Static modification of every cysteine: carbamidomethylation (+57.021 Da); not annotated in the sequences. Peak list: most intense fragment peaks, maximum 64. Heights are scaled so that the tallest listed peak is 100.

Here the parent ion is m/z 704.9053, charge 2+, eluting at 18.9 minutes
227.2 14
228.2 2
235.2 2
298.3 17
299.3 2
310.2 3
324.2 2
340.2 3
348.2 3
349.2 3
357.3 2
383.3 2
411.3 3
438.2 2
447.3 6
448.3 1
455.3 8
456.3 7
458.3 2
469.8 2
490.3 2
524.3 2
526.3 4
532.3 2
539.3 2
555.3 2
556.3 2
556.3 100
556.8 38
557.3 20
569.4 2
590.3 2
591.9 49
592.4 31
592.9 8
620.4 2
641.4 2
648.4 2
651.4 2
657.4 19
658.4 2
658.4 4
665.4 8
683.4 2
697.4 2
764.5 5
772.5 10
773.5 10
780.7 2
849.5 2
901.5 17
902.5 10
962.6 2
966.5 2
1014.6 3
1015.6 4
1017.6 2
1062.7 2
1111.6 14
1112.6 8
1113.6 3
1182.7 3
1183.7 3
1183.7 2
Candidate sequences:
* LLAPIEDPIVSNK (0.99)
Mods: none
Precursor error: -0.9 ppm
Intensity explained: 57%
Bonds covered: 9 of 12
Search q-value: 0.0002
From protein: Protein OS-9 homolog (YOS9, Q99220)
Residues: 22-34
Peptide ends: one end was not made by the enzyme
Stretches of unproven order: S11-K13
Ions assigned:
227.2 14 b2
228.2 2 unknown
235.2 2 unknown
298.3 17 b3
299.3 2 unknown
310.2 3 unknown
324.2 2 unknown
340.2 3 unknown
348.2 3 y3
349.2 3 unknown
357.3 2 unknown
383.3 2 unknown
411.3 3 unknown
438.2 2 unknown
447.3 6 y4
448.3 1 y4 13C
455.3 8 unknown
456.3 7 unknown
458.3 2 unknown
469.8 2 unknown
490.3 2 unknown
524.3 2 unknown
526.3 4 unknown
532.3 2 unknown
539.3 2 unknown
555.3 2 unknown
556.3 2 unknown
556.3 100 y10²⁺
556.8 38 unknown
557.3 20 unknown
569.4 2 unknown
590.3 2 unknown
591.9 49 y11²⁺
592.4 31 unknown
592.9 8 unknown
620.4 2 unknown
641.4 2 unknown
648.4 2 unknown
651.4 2 unknown
657.4 19 y6
658.4 2 y6 13C
658.4 4 unknown
665.4 8 unknown
683.4 2 unknown
697.4 2 unknown
764.5 5 unknown
772.5 10 y7
773.5 10 unknown
780.7 2 unknown
849.5 2 b8
901.5 17 y8
902.5 10 y8 13C
962.6 2 b9
966.5 2 unknown
1014.6 3 y9
1015.6 4 unknown
1017.6 2 unknown
1062.7 2 unknown
1111.6 14 y10
1112.6 8 y10 13C
1113.6 3 unknown
1182.7 3 y11
1183.7 3 y11 13C
1183.7 2 unknown

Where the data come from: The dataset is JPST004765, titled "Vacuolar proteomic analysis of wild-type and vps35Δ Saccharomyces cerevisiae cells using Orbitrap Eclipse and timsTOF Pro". Species of origin: Saccharomyces cerevisiae. Sample conditions: strain: BY4741; material: isolated vacuoles; genotype: wild type; time: stationary phase. The proteins underwent trypsin digestion. Expect fragment mass errors of up to 0.5 m/z.